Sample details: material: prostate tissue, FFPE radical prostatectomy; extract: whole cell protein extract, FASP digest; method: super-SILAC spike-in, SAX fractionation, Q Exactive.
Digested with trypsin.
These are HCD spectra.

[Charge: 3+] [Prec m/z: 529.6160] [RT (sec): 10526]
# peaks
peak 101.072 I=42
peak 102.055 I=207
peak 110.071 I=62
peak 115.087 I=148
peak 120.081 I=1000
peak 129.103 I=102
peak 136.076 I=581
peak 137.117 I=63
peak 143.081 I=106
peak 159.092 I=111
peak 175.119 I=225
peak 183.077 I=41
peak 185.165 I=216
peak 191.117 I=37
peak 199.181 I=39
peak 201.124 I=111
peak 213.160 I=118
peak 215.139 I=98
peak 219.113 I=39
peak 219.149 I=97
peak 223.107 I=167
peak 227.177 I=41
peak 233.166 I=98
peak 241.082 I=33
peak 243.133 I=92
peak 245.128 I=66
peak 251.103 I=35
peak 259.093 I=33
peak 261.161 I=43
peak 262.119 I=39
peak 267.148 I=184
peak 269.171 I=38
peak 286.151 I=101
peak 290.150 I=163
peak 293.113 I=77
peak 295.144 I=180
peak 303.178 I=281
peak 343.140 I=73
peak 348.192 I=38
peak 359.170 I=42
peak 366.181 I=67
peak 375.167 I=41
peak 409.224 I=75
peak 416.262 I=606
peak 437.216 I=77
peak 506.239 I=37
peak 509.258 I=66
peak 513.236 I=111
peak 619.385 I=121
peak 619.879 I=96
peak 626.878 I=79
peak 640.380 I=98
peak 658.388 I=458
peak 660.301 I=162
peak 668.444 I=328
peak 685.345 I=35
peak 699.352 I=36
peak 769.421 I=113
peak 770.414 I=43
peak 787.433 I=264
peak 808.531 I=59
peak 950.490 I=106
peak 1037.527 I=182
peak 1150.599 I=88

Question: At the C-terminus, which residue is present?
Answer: R, arginine.

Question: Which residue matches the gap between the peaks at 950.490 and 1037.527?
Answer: The distance between the peaks is 87.037, which fits the residue mass of serine (S), 87.032.

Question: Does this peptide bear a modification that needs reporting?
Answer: None to report.

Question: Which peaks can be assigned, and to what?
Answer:
- y1, 175.119
- y2, 303.178
- y3, 416.262
- y5, 658.388
- y6, 787.433
- y7, 950.490
- y8, 1037.527
- b2, 143.081
- b3, 290.150
- b4, 437.216
- y2-NH3, 286.151
- y5-H2O, 640.380
- y6-H2O, 769.421
- a2, 115.087
- a4, 409.224
- internal-AF-CO, 191.117
- internal-LL-CO, 199.181
- internal-LS, 201.124
- internal-EL-CO, 215.139
- internal-AF, 219.113
- internal-SY-CO, 223.107
- internal-LL, 227.177
- internal-FL-CO, 233.166
- internal-EE-H2O, 241.082
- internal-EL, 243.133
- internal-SY, 251.103
- internal-EE, 259.093
- internal-FL, 261.161
- internal-FF-CO, 267.148
- internal-YE, 293.113
- internal-FF, 295.144
- internal-FLS, 348.192
- internal-AFF, 366.181
- Q immonium, 101.072
- E immonium, 102.055
- F immonium, 120.081
- Y immonium, 136.076

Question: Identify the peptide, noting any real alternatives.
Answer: AAFFLSYEELLQR [0.99]

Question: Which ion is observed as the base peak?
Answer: Peak at m/z 120.081, assigned F immonium: the immonium ion of phenylalanine.

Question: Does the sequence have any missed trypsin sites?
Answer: No site was missed.

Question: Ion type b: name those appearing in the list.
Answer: b2, b3 and b4.